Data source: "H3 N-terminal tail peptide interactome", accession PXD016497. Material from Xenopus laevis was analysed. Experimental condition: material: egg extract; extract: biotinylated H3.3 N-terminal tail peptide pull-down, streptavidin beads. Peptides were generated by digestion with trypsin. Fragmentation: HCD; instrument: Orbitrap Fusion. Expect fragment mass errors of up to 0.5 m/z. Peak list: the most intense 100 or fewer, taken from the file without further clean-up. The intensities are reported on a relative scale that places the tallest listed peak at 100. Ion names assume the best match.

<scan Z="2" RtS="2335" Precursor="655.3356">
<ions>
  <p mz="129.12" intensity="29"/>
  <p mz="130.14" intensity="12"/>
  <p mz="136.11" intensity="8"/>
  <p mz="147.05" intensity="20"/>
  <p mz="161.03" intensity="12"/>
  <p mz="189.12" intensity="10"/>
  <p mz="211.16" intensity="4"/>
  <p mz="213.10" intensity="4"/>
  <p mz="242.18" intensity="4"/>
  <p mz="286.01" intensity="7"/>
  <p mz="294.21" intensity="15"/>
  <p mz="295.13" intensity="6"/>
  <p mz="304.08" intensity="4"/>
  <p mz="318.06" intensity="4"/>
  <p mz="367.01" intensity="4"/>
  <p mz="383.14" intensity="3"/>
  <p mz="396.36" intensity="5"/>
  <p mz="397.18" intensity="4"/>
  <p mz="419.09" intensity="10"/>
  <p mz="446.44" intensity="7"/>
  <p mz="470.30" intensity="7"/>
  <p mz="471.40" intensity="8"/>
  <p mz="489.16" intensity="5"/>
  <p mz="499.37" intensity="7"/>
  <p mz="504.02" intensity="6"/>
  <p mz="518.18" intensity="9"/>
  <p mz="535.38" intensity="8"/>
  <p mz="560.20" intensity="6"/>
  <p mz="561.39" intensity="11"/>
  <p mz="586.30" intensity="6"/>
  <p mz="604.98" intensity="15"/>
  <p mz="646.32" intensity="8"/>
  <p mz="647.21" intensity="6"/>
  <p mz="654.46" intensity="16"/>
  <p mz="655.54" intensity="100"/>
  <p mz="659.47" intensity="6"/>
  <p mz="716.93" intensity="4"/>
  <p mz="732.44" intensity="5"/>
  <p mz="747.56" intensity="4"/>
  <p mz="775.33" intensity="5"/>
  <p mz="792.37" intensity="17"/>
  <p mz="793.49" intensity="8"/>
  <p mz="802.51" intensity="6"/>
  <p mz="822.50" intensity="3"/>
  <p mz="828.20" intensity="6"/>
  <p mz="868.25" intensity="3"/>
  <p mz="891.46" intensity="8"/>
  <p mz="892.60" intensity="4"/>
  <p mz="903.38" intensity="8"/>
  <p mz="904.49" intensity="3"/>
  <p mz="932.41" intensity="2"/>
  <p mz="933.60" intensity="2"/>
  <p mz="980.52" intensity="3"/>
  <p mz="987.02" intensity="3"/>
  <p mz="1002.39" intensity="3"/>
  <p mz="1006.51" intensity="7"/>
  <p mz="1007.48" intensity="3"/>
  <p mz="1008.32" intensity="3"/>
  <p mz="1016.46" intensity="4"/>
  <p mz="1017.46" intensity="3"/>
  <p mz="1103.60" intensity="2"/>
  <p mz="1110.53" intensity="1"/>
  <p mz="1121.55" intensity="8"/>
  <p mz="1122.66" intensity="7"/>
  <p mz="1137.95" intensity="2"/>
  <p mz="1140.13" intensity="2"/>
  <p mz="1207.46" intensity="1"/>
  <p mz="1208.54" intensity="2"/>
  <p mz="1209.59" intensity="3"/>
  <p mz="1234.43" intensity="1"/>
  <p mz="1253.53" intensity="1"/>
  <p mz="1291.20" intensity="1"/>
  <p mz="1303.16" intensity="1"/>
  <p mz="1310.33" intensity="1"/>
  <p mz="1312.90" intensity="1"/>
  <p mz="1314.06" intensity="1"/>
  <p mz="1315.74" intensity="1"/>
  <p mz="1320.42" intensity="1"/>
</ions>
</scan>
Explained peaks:
| m/z | ion |
|---|---|
| 129.12 | y1-H2O |
| 147.05 | y1 |
| 161.03 | a2 |
| 189.12 | b2 |
| 286.01 | b3-H2O |
| 294.21 | y2 |
| 304.08 | b3 |
| 419.09 | b4 |
| 446.44 | y7²⁺ |
| 504.02 | y8²⁺ |
| 518.18 | b5 |
| 535.38 | y4 |
| 561.39 | y9²⁺ |
| 604.98 | y10²⁺ |
| 775.33 | b7 |
| 792.37 | y6 |
| 793.49 | y6+i |
| 891.46 | y7 |
| 892.60 | y7+i |
| 903.38 | b8 |
| 904.49 | b8+i |
| 1006.51 | y8 |
| 1007.48 | y8+i |
| 1016.46 | b9 |
| 1103.60 | y9-H2O |
| 1121.55 | y9 |
| 1122.66 | y9+i |
| 1208.54 | y10 |
Top candidate: TSDDVKEQIFK (confident)
Molecular formula: C57H92N14O21; Calculated monoisotopic mass: 1308.6561 Da; Share of listed intensity explained: 45%; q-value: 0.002; Protein: Small ribosomal subunit protein uS15 (XELAEV_18021697mg, A0A974HMQ2); Species: Xenopus laevis; Peptide ends: one end was not made by the enzyme; Order not fixed by the main ion series: K6-E7